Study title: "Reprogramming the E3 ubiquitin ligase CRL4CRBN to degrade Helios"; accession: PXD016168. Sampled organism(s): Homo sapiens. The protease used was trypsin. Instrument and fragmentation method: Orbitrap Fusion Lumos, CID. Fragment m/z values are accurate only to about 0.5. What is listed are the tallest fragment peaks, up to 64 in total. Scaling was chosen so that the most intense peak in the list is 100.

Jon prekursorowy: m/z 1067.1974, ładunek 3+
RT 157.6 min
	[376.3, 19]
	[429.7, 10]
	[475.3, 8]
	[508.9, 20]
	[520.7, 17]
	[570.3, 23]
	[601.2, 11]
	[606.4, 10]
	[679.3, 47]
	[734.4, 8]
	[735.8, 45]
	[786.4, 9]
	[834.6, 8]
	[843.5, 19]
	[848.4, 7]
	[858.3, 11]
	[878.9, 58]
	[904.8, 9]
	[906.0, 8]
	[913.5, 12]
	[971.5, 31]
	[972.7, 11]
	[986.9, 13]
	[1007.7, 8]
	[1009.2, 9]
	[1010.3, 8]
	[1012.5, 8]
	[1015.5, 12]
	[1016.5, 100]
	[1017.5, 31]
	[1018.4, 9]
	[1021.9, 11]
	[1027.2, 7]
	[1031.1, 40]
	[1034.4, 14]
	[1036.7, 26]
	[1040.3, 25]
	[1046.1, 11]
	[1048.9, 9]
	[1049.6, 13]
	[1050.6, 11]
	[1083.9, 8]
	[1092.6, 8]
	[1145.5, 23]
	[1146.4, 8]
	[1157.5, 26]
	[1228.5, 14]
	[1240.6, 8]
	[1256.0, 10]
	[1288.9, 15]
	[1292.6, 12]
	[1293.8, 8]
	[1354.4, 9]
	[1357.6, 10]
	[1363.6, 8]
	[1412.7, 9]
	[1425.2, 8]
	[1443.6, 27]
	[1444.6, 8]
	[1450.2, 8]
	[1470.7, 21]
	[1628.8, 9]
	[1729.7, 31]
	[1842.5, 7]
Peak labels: y7 at 1016.5 | b14++ at 878.9 | b10++ at 679.3 | b11++ at 735.8 | b6 at 971.5 | y7 13C at 1017.5 | y13 at 1729.7 | y10 at 1443.6 | b8 at 1157.5 | y8 at 1145.5 | b11 at 1470.7 | y7++ at 508.9 | y1 at 376.3 | b13++ at 843.5 | b9 at 1228.5 | y15++ at 986.9 | y9 at 1292.6 | b5 at 858.3 | b3 at 601.2 | b6 13C at 972.7 | y16++ at 1021.9 | b10 at 1357.6 | b5++ at 429.7 | y3 at 606.4 | b12++ at 786.4 | y12 at 1628.8 | b23++ at 1412.7 | y2 at 475.3 | b22++ at 1363.6 | b17++ at 1092.6 | y4 at 734.4 | b13-H2O++ at 834.6 | y9 13C at 1293.8 | y8 13C at 1146.4 | y10 13C at 1444.6 | y23++ at 1450.2 | y5 at 848.4
Possible sequences:
- (tmt)-AYHEQLSVAEITNAC(triox)FEPANQMVK(tmt) | 0.90
Mods: a TMT 6/10/11-plex tag on the N-terminus, trioxidation on C15 and a TMT 6/10/11-plex tag on K24; Error: -0.9 ppm; Matched intensity: 68%; Observed mass: 3198.570 Da